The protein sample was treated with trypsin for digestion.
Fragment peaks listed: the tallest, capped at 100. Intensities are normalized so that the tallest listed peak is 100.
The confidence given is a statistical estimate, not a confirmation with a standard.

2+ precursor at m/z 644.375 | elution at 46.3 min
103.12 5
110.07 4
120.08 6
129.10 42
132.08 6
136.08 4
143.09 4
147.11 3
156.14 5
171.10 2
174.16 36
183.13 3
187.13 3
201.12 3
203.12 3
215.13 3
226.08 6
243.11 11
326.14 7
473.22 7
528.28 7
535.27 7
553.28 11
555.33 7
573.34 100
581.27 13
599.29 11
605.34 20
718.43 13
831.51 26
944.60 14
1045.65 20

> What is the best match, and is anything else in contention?
1. NQTIILPIYGR | very high

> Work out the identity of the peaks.
605.34 y(5); 718.43 y(6); 831.51 y(7); 944.60 y(8); 1045.65 y(9); 243.11 b(2); 226.08 b(2)-17; 326.14 b(3)-18; 136.08 imm(Y)

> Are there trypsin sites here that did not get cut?
It has none.

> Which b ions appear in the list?
b2.